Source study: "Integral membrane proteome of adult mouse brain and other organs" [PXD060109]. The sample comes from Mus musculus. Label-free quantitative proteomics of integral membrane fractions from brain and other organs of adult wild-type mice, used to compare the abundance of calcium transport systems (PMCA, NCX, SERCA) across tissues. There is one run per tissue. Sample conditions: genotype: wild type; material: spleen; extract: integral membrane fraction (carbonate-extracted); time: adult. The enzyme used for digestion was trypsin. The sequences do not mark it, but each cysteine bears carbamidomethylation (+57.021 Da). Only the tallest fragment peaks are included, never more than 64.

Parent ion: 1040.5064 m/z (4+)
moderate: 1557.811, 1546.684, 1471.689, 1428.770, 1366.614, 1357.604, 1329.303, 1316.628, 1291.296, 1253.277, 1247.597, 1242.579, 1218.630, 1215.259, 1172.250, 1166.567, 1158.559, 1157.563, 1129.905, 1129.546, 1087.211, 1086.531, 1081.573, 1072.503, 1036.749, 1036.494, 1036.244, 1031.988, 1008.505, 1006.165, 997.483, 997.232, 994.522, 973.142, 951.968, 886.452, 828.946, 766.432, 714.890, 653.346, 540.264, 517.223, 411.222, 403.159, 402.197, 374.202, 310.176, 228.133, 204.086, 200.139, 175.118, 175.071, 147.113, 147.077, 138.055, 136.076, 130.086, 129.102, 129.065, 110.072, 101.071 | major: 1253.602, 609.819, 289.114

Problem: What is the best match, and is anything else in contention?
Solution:
1. SSNLDEQQELVERDDEKQLMDVEPIHSDILLETYK 99%

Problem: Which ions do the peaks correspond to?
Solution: 101.071 (Q immonium), 110.072 (H immonium), 129.102 (y(1)-H2O), 130.086 (y(1)-NH3), 136.076 (Y immonium), 147.077 (a(2)), 147.113 (y(1)), 175.071 (b(2)), 200.139 (internal NL-CO), 228.133 (internal NL), 289.114 (b(3)), 310.176 (y(2)), 374.202 (a(4)), 402.197 (b(4)), 411.222 (y(3)), 517.223 (b(5)), 540.264 (y(4)), 609.819 (y(10)++), 653.346 (y(5)), 714.890 (y(12)++), 766.432 (y(6)), 828.946 (y(14)++), 886.452 (y(15)++), 951.968 (y(16)++), 1008.505 (y(17)++), 1036.244 (precursor-NH3++++), 1036.494 (precursor-NH3++++ 13C), 1036.749 (precursor-NH3++++ 13C2), 1072.503 (b(18)++), 1081.573 (y(9)), 1086.531 (y(27)+++), 1218.630 (y(10)), 1253.277 (y(31)+++), 1357.604 (b(23)-NH3++), 1428.770 (y(12)), 1557.811 (y(13))

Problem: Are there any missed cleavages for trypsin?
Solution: Uncut after R13 and K17; total 2.

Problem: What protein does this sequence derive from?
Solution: Receptor-type tyrosine-protein phosphatase C (Ptprc, P06800), residues 598 to 632 (not unique: other genes encoding it, 1).